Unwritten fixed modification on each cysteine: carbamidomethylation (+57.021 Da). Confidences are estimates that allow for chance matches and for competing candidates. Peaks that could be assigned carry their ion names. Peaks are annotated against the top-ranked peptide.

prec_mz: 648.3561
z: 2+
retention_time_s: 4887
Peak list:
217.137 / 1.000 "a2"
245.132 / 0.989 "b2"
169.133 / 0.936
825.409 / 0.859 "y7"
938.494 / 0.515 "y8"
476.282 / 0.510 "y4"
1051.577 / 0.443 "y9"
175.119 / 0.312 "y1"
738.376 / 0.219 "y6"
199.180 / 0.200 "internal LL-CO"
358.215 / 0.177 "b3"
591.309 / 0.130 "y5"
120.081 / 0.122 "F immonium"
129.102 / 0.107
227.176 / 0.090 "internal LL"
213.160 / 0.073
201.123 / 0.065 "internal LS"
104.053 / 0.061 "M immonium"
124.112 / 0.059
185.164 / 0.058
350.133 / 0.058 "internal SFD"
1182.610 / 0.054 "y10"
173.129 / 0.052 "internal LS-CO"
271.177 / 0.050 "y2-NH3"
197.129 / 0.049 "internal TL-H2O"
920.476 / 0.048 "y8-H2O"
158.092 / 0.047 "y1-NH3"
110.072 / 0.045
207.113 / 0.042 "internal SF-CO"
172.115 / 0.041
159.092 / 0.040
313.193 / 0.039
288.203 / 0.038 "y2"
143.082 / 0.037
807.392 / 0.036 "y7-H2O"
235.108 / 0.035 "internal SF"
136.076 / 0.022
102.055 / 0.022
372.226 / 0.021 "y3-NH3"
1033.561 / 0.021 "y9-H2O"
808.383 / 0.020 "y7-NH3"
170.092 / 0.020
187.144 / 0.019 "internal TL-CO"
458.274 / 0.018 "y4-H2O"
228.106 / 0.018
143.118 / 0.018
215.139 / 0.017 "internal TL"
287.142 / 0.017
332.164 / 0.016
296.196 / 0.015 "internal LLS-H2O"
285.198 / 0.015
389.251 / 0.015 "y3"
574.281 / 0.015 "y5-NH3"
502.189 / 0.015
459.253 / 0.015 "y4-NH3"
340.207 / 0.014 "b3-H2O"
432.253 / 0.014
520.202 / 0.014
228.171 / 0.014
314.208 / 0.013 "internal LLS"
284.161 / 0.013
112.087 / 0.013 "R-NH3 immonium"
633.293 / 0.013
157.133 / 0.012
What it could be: {"LMLLSFDSTLR": "near certain, 99%"}
PTMs: none
Elemental formula: C58H98N14O17S
Precursor error: +1.6 ppm
Backbone bonds with an ion: 10 of 10
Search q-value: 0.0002
Source protein: Putative proteasome-type protease (SAMN04488557_3095, A0A1I7NRR3)
Protein positions: 178-188

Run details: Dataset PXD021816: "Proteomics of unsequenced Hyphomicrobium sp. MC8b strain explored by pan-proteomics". The analysed material came from Hyphomicrobium sp. MC8b. Conditions of this sample: strain: MC8b; material: cells; medium: mineral minimal medium; time: exponential phase; genome: PRJEB40967. enzyme=trypsin. The spectra were recorded on Q Exactive HF.